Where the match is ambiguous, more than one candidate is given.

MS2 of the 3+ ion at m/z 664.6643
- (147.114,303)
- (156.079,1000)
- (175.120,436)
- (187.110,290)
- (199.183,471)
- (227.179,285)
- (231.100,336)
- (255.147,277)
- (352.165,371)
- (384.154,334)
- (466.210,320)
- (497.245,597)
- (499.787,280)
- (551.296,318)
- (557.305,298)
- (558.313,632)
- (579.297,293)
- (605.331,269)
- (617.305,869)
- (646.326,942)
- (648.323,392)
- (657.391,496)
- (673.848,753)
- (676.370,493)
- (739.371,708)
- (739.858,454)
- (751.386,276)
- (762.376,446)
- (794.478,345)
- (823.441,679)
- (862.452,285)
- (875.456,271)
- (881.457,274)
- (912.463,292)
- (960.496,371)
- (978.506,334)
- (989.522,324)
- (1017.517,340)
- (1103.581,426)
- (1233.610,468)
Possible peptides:
#1 ETGNLMISEGHFASETIR (confident)
Calculated mass: 1990.9418 Da; Precursor mass error: +14.7 ppm; Intensity explained: 40%; Protein match: Spectrin alpha chain, non-erythrocytic 1 (SPTAN1, Q13813); Protein's organism: Homo sapiens; Measured neutral mass: 1990.971 Da
Peak identities: 175.120 (y1) | 231.100 (b2) | 384.154 (b4-H2O) | 497.245 (b5-H2O) | 605.331 (y5) | 617.305 (y11^2) | 673.848 (y12^2) | 676.370 (y6) | 739.371 (y13^2) | 823.441 (y7) | 881.457 (y16^2) | 960.496 (y8) | 1017.517 (y9) | 1233.610 (y11)

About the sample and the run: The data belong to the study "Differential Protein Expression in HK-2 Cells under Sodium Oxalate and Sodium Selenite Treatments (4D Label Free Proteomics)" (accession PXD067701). Source species: Homo sapiens. Sample conditions: strain: HK-2; material: cells. Digestion: trypsin. MS instrument: Q Exactive | fragmentation: HCD.